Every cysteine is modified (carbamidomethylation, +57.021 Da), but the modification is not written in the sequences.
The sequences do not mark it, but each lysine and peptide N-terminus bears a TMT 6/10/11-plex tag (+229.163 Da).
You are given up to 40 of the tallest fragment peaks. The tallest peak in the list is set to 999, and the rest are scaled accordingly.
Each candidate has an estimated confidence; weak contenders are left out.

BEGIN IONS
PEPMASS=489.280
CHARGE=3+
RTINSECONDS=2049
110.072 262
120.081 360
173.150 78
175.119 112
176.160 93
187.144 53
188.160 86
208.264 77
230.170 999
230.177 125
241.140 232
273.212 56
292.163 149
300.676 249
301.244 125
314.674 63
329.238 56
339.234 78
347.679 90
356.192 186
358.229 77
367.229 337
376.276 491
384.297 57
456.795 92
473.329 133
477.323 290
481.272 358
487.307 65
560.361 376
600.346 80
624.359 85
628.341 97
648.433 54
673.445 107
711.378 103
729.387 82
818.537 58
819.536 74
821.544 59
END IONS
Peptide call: HNFTIM(ox)TK
Certainty: 0.99
Runners-up: nothing close
Theoretical neutral mass: 1464.8165 Da
Bonds covered: 7 of 7
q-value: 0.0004
Protein: Calcium-binding protein 39 (CAB39, Q9Y376)
Location: 241-248
Taxon: Homo sapiens
Identified fragments: H immonium 110.07, F immonium 120.08, tag ion 230.17, b2^2+ 241.14, b3^2+ 314.67, a1 339.23, b4-H2O^2+ 356.19, b1 367.23, y1 376.28, y2 477.32, b2 481.27, y3-CH4SO 560.36, a3 600.35, y3 624.36, b3 628.34, y4-CH4SO 673.45, b4-H2O 711.38, b4 729.39

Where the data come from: Taxonomy: Homo sapiens. Recorded for this sample: run type: fraction series; material: cells; fraction: 7. The sample was digested using trypsin. MS instrument: Q Exactive HF | fragmentation: HCD.